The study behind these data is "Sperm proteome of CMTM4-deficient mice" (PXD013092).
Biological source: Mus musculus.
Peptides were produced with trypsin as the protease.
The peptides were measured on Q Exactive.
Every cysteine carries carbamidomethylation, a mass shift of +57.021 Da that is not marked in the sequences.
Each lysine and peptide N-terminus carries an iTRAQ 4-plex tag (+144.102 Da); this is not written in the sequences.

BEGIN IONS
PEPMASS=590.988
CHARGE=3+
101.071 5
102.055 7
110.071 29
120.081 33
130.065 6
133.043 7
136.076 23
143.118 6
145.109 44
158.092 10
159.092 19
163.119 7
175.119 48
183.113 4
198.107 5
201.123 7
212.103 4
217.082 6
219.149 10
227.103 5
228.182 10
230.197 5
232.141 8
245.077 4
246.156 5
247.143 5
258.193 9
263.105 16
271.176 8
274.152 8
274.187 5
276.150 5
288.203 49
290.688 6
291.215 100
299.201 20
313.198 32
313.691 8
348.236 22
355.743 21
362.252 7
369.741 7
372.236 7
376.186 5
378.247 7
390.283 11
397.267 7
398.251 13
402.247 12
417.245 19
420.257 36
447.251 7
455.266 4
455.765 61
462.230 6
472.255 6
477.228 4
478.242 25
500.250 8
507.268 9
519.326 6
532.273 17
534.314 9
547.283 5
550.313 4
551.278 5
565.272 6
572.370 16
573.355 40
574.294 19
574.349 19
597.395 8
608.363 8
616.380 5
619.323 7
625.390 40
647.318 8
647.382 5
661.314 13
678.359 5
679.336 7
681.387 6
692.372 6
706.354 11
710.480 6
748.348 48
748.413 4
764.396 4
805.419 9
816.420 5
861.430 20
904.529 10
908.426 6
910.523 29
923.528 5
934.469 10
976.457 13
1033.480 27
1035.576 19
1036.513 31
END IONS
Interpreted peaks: 175.119 y1; 288.203 y2; 417.245 y3; 532.273 y4; 661.314 y5; 748.348 y6; 861.430 y7; 976.457 y8; 1033.480 y9; 679.336 y12²⁺; 625.390 b4; 313.198 b4²⁺; 369.741 b5²⁺; 398.251 b6²⁺; 910.523 b7; 455.765 b7²⁺; 158.092 y1-NH3; 271.176 y2-NH3; 565.272 y10-NH3²⁺; 397.267 b2-NH3; 608.363 b4-NH3; 447.251 b7-NH3²⁺; 597.395 a4; 102.055 imm E; 145.109 whole tag
First choice: RLPNIGDLSEDEIR (99%)
Formula: C72[13C]3H127N22[15N]O26 | Explained intensity: 39% | Cleavages seen: 11 of 13 | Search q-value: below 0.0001 | Source protein: RIKEN cDNA 1700029H14 gene (1700029H14Rik, E9PY36) | Protein positions: 179-192 | Neutral mass: 1769.942 Da | Order taken from the database: R1-L2, P3-N4